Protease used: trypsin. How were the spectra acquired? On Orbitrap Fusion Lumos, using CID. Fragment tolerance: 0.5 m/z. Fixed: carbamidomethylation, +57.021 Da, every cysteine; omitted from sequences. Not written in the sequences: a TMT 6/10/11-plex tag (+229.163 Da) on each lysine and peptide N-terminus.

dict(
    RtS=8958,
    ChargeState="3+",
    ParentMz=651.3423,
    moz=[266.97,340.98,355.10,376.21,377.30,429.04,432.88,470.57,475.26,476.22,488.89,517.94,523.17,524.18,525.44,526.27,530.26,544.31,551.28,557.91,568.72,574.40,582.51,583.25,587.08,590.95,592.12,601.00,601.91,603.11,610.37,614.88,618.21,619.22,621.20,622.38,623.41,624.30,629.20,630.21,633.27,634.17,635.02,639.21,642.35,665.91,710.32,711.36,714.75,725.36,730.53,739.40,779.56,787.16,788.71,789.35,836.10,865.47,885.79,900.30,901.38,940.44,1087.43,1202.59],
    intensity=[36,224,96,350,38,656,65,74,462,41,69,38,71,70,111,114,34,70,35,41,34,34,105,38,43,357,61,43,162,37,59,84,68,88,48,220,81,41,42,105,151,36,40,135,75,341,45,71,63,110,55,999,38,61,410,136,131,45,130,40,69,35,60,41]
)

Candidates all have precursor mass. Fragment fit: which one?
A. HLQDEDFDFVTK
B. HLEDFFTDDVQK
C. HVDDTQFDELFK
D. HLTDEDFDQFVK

Option D. The matched b and y ions number 5 for A, 5 for B, 4 for C and 15 for D.

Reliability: 99%
Fragment ions:
  739.40 b10^2
  475.26 y2
  788.71 b11^2
  376.21 y1
  665.91 b9^2
  622.38 y3
  601.91 b8^2
  623.41 y3 M+1
  544.31 b7^2
  1087.43 b7
  865.47 y5
  1202.59 b8
  476.22 y2 M+1
  377.30 y1 M+1
  940.44 b6